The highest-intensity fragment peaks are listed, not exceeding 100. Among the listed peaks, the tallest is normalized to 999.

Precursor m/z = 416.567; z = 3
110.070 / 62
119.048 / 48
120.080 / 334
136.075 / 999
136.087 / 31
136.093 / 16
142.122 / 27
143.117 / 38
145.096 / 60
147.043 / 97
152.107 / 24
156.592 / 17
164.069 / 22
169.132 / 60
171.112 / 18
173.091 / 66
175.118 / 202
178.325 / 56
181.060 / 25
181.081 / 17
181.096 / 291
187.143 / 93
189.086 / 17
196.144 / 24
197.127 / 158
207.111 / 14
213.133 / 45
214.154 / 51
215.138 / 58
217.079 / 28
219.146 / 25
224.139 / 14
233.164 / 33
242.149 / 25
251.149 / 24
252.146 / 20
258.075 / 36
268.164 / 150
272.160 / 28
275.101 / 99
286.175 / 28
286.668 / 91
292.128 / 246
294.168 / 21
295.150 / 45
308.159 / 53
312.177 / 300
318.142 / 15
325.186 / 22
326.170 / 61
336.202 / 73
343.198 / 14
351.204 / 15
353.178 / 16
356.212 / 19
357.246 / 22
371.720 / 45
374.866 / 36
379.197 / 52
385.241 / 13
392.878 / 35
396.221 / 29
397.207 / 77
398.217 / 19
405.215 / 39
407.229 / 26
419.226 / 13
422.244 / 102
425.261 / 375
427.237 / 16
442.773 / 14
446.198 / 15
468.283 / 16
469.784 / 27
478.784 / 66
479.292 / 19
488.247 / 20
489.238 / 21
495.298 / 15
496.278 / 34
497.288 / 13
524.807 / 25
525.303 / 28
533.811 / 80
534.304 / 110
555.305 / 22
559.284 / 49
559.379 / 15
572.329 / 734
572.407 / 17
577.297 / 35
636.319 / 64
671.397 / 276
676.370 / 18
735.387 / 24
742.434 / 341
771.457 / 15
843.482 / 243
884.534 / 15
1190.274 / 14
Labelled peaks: y(1) 175.118, y(2) 312.177, y(2)(2+) 156.592, y(3) 425.261, y(3)(2+) 213.133, y(4) 572.329, y(4)(2+) 286.668, y(5) 671.397, y(5)(2+) 336.202, y(6) 742.434, y(6)(2+) 371.720, y(7) 843.482, y(7)(2+) 422.244, y(8)(2+) 478.784, b(2) 292.128, b(3) 405.215, b(5) 577.297, b(6) 676.370, y(2)-H2O 294.168, y(2)-NH3 295.150, y(4)-NH3 555.305, y(8)-H2O(2+) 469.784, y(9)-H2O(2+) 533.811, y(9)-NH3(2+) 534.304, b(2)-NH3 275.101, b(4)-H2O 488.247, b(4)-NH3 489.238, b(5)-H2O 559.284, int. AV-CO 143.117, int. TA-CO 145.096, int. AV 171.112, int. TA 173.091, int. LT-CO 187.143, int. LT-H2O 197.127, int. QL-CO 214.154, int. LT 215.138, int. QL 242.149, int. IH 251.149, int. LTA-H2O 268.164, int. TAV 272.160, int. LTA 286.175, int. QLT-H2O 325.186, int. QLT 343.198, int. LTAV 385.241, int. FIH 398.217, int. TAVF 419.226, int. VFIH 497.288, imm. H 110.070, imm. F 120.080, imm. Y 136.075
What it could be:
  YQLTAVFIHR | 0.99
Modifications: none
Calculated monoisotopic mass: 1246.6822 Da
Explained intensity: 78%
Neutral mass: 1246.679 Da

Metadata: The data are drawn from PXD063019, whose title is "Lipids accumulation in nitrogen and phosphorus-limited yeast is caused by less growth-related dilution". Species in the dataset: Yarrowia lipolytica and Rhodotorula toruloides. Sample details: strain: IFO0880; material: cells; method: label-free data-dependent acquisition, Orbitrap Fusion Lumos. Enzyme: trypsin. Fragmentation was carried out by HCD.